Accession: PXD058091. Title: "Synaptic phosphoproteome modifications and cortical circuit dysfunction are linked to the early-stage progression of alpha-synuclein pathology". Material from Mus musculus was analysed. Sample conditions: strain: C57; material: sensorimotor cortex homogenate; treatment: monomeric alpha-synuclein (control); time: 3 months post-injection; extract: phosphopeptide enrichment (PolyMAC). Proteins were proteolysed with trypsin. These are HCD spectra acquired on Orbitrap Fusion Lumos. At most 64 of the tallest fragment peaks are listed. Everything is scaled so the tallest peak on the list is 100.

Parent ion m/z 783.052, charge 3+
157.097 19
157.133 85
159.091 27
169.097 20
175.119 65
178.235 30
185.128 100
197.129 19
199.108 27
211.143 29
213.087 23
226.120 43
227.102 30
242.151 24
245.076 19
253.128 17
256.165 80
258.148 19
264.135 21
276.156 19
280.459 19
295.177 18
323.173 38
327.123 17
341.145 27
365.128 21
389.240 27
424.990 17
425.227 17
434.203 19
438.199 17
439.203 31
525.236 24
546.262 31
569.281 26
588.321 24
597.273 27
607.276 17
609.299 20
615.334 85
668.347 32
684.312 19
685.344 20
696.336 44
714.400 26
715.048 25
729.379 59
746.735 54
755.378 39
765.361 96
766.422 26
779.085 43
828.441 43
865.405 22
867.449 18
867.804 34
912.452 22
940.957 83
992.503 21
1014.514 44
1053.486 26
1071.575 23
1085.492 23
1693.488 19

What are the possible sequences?
1) ALAIGPQES[Phospho]KEEWVNPELEK (high)

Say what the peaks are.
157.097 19 unassigned
157.133 85 a2
159.091 27 imm. W
169.097 20 unassigned
175.119 65 unassigned
178.235 30 unassigned
185.128 100 b2
197.129 19 unassigned
199.108 27 unassigned
211.143 29 unassigned
213.087 23 unassigned
226.120 43 unassigned
227.102 30 unassigned
242.151 24 int. AIG
245.076 19 unassigned
253.128 17 unassigned
256.165 80 b3
258.148 19 y2-H2O
264.135 21 unassigned
276.156 19 y2
280.459 19 unassigned
295.177 18 unassigned
323.173 38 unassigned
327.123 17 unassigned
341.145 27 int. NPE
365.128 21 unassigned
389.240 27 y3
424.990 17 unassigned
425.227 17 unassigned
434.203 19 unassigned
438.199 17 unassigned
439.203 31 unassigned
525.236 24 unassigned
546.262 31 unassigned
569.281 26 unassigned
588.321 24 unassigned
597.273 27 unassigned
607.276 17 unassigned
609.299 20 unassigned
615.334 85 y5
668.347 32 unassigned
684.312 19 unassigned
685.344 20 unassigned
696.336 44 unassigned
714.400 26 unassigned
715.048 25 unassigned
729.379 59 y6
746.735 54 unassigned
755.378 39 unassigned
765.361 96 unassigned
766.422 26 unassigned
779.085 43 unassigned
828.441 43 y7
865.405 22 unassigned
867.449 18 unassigned
867.804 34 unassigned
912.452 22 y15-H3PO4^2+
940.957 83 y16-H3PO4^2+
992.503 21 unassigned
1014.514 44 unassigned
1053.486 26 unassigned
1071.575 23 unassigned
1085.492 23 unassigned
1693.488 19 unassigned

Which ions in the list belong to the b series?
b2 and b3.